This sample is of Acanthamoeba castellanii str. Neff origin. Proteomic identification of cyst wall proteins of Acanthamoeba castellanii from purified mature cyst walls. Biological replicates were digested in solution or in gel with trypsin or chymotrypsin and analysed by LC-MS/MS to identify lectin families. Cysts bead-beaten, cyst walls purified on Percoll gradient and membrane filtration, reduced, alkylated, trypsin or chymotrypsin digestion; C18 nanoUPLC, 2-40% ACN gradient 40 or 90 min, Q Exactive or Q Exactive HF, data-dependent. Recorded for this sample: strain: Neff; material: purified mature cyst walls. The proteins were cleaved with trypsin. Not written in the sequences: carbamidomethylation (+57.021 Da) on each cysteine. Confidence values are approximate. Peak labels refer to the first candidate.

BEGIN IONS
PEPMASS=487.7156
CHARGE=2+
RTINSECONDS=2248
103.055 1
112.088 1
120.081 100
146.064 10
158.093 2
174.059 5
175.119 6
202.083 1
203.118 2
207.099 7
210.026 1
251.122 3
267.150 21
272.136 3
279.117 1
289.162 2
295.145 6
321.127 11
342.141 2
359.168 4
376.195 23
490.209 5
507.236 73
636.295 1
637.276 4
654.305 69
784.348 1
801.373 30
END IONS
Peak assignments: imm R-NH3 112.088, imm F 120.081, a1 146.064, y1-NH3 158.093, b1 174.059, y1 175.119, SN internal 202.083, FM-CO internal 251.122, FF-CO internal 267.150, y2-NH3 272.136, FM internal 279.117, y2 289.162, FF internal 295.145, b2 321.127, y3-NH3 359.168, y3 376.195, y4-NH3 490.209, y4 507.236, y5-H2O 636.295, y5-NH3 637.276, y5 654.305, y6-NH3 784.348, y6 801.373
Best candidate: (+42.01)-MFFMSNR
How sure: 99%
Alternative assignments: none
PTMs: acetylation on the N-terminus
Elemental formula: C43H63N11O11S2
Calculated monoisotopic mass: 973.4150 Da
Error: +1.7 ppm
Backbone bonds with an ion: 6 of 6
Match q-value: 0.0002
Measured neutral mass: 973.417 Da